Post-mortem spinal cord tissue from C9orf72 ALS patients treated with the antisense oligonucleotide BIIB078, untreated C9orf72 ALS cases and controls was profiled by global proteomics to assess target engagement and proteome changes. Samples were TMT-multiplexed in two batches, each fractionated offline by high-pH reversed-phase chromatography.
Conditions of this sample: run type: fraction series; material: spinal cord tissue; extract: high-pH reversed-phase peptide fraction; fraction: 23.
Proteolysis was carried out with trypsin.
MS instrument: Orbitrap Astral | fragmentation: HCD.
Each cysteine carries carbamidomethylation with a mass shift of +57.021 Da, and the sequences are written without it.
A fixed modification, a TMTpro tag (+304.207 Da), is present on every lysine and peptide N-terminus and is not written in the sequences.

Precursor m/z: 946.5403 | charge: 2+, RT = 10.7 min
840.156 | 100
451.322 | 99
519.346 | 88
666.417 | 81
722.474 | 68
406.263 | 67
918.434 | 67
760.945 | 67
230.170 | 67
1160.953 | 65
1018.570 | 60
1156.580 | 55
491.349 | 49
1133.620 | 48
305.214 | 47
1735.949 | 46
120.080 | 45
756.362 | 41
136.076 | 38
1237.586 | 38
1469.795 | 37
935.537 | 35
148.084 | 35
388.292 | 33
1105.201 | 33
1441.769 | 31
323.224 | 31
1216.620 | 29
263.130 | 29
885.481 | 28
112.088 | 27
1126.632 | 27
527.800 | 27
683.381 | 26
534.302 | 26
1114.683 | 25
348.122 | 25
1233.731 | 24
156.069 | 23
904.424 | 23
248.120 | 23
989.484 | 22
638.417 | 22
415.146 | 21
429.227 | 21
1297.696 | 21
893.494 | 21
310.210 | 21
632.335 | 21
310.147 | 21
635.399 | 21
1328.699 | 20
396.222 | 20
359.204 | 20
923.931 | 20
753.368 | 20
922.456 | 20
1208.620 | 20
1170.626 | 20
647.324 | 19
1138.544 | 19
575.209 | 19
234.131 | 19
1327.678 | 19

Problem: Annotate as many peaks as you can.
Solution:
m/z 451.322: y1 +K
m/z 722.474: y4 +SAL
m/z 406.263: b1 +T
m/z 519.346: b2 +I
m/z 666.417: b3 +F
m/z 1170.626: b8
m/z 1328.699: b10 +SA
m/z 1441.769: b11 +L
m/z 1469.795: y11-NH3
m/z 491.349: a2
m/z 638.417: a3
m/z 120.080: Imm-F
m/z 305.214: cleaved tag

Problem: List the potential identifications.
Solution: TIFFGANDSALK
Reliability: 99%

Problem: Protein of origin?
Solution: Isoamyl acetate-hydrolyzing esterase 1 homolog (IAH1, Q2TAA2), residues 83 to 94.